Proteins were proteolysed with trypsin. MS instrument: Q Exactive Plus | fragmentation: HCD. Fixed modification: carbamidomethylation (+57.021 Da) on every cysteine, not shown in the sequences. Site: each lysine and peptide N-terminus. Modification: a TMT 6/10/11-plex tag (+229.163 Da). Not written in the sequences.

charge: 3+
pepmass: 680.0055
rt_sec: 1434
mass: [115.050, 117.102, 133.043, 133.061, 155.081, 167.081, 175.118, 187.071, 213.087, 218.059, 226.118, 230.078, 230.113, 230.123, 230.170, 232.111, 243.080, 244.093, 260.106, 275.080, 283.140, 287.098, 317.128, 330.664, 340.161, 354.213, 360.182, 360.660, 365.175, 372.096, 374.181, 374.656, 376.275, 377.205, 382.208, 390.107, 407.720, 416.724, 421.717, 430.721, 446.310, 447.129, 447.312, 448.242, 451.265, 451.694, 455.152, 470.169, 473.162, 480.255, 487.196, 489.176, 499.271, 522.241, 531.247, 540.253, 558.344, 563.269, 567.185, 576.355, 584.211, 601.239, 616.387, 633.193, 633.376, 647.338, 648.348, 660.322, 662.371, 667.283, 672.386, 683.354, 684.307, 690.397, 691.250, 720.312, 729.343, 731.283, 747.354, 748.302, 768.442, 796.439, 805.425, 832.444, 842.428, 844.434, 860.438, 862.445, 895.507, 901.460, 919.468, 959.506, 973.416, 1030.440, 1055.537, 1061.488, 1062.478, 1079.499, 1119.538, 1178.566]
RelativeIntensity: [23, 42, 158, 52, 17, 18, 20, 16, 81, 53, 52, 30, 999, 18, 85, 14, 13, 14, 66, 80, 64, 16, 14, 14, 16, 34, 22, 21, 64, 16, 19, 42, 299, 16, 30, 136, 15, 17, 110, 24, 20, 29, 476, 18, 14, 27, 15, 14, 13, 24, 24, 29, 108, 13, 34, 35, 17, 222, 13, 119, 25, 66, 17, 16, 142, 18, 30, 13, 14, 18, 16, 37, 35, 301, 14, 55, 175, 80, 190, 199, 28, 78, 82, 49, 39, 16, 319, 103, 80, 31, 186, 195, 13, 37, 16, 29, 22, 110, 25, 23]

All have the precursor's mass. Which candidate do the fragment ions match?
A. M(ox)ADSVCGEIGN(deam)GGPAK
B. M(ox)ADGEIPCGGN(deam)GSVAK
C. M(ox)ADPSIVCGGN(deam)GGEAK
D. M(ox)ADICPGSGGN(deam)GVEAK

Candidate C.

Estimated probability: 99%
Assignments: y2 = 447.312, b6 = 860.438, y5 = 690.397, y1 = 376.275, b3 = 563.269, b7 = 959.506, b5 = 747.354, y8 = 919.468, b5-H2O = 729.343, immonium C(cam) = 133.043, y4 = 633.376, int(CGGN(deam)) = 390.107, y3 = 576.355, y9 = 1079.499, b3-CH4SO = 499.271, y7 = 862.445, cleaved tag = 230.170, y6 = 805.425, int(DP) = 213.087, int(CGG) = 275.080, b7-CH4SO = 895.507, b6-CH4SO = 796.439, int(VC) = 260.106, int(CG) = 218.059, a6 = 832.444, b6-H2O = 842.428, b5-CH4SO = 683.354, y9^2+ = 540.253, y9-H2O^2+ = 531.247, y8-H2O = 901.460, int(GGN(deam)) = 230.078, y9-H2O = 1061.488, b8 = 1119.538, int(GG) = 115.050, y10 = 1178.566, y9-NH3 = 1062.478, b2 = 448.242, y3-H2O = 558.344, b1 = 377.205, b8-CH4SO = 1055.537, int(AD) = 187.071, y5-H2O = 672.386, int(GGN(deam)G) = 287.098, y7-H2O = 844.434, int(GGE) = 244.093, int(VC-CO) = 232.111, int(VCG) = 317.128, b4 = 660.322